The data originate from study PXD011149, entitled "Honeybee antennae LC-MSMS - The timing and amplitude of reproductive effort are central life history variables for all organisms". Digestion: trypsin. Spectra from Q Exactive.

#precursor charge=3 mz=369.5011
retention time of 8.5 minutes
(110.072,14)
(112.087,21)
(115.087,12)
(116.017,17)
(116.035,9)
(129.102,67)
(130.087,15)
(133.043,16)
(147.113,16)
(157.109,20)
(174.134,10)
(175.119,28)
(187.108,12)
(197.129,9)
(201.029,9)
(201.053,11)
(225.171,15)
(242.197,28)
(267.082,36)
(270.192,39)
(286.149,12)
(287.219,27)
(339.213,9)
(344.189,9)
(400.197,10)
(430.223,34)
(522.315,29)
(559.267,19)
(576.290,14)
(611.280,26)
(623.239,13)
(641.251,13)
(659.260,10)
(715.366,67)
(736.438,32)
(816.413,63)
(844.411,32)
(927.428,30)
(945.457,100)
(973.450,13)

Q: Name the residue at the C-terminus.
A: D (aspartate).

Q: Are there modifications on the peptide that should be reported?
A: Yes. The peptide carries the following: carbamidomethylation on C3.

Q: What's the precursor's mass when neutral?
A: 1105.481 Da; that is (m/z − 1.00728) times 3.

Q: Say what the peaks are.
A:
- 270.192: b2
- 430.223: b3
- 559.267: b4
- 715.366: b5
- 844.411: b6
- 973.450: b7
- 116.035: y1-H2O
- 659.260: y5-H2O
- 242.197: a2
- 816.413: a6
- 945.457: a7
- 112.087: Imm-R-NH3
- 133.043: Imm-C(cam)

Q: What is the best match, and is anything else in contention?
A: RLC(cam)EREED
Est. probability: 99%
Not ruled out: none close

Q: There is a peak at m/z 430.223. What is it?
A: m/z 430.223 is identified as b3, representing the first 3 residues (RLC), charge 1+.

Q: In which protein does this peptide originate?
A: Myosin light chain alkali (LOC410058, A0A7M7LM34), residues 147 to 154.

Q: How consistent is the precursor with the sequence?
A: That is an error of -0.7 ppm, since the calculated m/z is 369.5014.

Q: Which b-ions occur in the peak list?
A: b2, b3, b4, b5, b6 and b7.